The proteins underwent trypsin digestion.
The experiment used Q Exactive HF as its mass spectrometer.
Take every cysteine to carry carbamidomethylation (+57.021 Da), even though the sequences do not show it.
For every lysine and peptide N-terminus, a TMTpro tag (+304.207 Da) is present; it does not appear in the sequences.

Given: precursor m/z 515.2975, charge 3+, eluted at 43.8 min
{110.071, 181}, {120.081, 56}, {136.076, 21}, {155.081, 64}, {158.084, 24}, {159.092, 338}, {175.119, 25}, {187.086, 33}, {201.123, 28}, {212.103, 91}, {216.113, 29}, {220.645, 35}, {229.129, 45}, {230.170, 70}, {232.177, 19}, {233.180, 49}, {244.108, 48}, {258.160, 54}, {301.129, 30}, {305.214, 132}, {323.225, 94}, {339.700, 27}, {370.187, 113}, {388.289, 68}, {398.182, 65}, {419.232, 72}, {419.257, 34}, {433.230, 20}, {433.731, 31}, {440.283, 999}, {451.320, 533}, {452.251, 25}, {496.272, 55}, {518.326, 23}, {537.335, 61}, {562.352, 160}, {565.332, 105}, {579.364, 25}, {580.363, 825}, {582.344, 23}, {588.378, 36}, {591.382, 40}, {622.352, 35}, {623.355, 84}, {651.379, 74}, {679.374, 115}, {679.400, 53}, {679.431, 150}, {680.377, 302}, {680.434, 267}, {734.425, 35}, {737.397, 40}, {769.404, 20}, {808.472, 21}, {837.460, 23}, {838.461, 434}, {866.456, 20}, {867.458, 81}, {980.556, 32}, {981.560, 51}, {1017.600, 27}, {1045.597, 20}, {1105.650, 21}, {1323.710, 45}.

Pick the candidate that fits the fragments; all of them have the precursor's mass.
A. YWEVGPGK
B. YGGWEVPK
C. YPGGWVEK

Candidate C.

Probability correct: 99%
Ions assigned:
136.076  immonium Y
155.081  int. PG
159.092  immonium W
212.103  int. PGG
216.113  int. GW-CO
244.108  int. GW
301.129  int. GGW
305.214  cleaved tag
398.182  int. PGGW
440.283  a1
451.320  y1
537.335  a2
562.352  y2-H2O
565.332  b2
580.363  y2
622.352  b3
651.379  a4
679.374  b4
679.431  y3